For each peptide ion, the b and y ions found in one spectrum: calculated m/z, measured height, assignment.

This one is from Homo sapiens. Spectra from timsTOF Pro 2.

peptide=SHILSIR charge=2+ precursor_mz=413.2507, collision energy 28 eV
288.203 250 y2
338.182 355 b3
375.235 399 y3
488.319 355 y4
538.298 228 b5
601.403 999 y5
738.462 315 y6

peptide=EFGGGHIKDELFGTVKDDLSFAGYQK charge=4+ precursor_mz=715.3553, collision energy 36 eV
438.235 502 y3
471.227 530 b9^2+
495.256 999 y4
566.293 660 y5
585.242 437 b6
636.317 382 y11^2+
694.336 579 b13^2+
698.326 104 b7
713.362 224 y6
736.375 720 y13^2+
764.886 453 y14^2+
800.394 573 y7
826.421 317 b8
838.420 328 y15^2+
913.478 666 y8
973.468 437 b18^2+
1028.505 268 y9
1070.490 284 b10
1137.586 333 y20^2+
1143.532 311 y10
1211.090 371 b23^2+

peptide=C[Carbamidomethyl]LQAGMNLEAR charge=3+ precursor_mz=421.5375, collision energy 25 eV
375.199 702 y3
431.216 999 y8^2+
473.218 952 b4
861.425 452 y8
888.407 866 b8

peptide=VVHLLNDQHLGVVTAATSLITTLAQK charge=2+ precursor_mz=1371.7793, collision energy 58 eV
459.293 999 y4
562.371 726 b5
661.388 488 y6
774.472 102 y7
791.441 840 b7
1056.558 874 b9
1075.636 795 y10
1318.758 102 y13
1596.886 102 b15